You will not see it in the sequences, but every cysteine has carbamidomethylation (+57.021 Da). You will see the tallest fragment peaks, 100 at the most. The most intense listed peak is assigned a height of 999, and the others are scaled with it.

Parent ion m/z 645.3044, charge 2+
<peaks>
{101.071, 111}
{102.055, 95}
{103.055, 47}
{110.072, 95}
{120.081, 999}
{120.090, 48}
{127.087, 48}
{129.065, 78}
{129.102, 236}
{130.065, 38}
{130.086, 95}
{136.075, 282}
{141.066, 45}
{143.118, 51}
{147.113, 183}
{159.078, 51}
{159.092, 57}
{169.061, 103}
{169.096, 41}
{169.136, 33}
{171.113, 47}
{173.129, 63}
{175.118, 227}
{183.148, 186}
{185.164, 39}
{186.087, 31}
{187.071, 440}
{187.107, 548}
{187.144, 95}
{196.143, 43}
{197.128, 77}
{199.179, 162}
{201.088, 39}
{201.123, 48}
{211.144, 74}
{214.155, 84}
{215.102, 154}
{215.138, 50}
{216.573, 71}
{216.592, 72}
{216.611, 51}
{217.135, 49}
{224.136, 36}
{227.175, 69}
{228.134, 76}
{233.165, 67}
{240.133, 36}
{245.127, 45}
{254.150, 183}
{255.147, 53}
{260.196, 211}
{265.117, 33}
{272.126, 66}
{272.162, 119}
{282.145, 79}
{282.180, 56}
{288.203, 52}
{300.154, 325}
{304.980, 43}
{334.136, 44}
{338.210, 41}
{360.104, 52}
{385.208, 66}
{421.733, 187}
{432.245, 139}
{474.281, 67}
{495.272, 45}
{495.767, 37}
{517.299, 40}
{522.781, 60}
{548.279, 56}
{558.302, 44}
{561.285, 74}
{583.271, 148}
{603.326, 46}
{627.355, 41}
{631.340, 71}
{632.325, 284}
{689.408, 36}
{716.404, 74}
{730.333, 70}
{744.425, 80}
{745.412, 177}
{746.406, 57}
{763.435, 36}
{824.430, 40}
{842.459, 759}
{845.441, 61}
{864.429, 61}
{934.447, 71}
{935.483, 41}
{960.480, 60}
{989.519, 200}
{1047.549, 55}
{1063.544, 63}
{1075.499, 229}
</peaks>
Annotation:
- y1, 175.118
- y2, 288.203
- y3, 474.281
- y4, 603.326
- y5, 716.404
- y6, 845.441
- y7, 960.480
- y8, 1075.499
- b2, 215.102
- a2, 187.107
- immonium E, 102.055
- immonium W, 159.092
Likeliest peptide: DVDDELEWIR, strong, 90%
Modifications: none | Monoisotopic mass: 1288.5935 Da | Mass error: +0.5 ppm | Backbone bonds with an ion: 8 of 9

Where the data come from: Peptides were produced with trypsin as the protease. MS/MS on Q Exactive HF-X, fragmentation by HCD.